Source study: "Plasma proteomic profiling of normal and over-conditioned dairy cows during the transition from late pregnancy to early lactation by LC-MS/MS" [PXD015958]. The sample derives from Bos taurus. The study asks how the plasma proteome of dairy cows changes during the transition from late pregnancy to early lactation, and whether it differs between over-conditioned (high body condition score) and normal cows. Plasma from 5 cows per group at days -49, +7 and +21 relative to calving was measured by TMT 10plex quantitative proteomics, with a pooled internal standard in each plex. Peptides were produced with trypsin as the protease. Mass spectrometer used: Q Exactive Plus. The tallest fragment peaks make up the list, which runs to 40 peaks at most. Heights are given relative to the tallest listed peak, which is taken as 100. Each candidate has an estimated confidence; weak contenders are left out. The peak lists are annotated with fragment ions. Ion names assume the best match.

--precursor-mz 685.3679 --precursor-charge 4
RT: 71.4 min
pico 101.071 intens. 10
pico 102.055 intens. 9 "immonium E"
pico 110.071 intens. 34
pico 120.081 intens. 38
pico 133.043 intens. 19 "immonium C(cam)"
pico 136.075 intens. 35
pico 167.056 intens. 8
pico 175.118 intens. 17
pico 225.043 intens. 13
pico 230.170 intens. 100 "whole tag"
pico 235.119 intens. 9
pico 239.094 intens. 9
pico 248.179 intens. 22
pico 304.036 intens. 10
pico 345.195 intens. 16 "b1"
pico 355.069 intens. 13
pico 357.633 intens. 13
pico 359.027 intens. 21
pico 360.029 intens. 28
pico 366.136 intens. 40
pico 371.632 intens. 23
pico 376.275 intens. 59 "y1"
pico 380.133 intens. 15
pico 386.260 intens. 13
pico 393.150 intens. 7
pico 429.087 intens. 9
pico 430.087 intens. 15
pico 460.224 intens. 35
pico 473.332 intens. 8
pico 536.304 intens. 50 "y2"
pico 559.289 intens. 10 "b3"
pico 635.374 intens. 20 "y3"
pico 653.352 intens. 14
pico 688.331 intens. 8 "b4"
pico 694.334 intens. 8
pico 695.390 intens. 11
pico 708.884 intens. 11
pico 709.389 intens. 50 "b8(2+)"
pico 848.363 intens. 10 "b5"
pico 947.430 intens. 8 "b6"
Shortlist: {"(tmt)-DVDEC(cam)VLK(tmt)PSIC(cam)GTAVC(cam)K(tmt)": 0.98}
Calculated mass: 2737.4421 Da; Mass error: +0.1 ppm; Explained intensity: 42%; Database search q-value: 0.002; From protein: Vitamin K-dependent protein S (PROS1, P07224); Protein positions: 201-218; Measured neutral mass: 2737.442 Da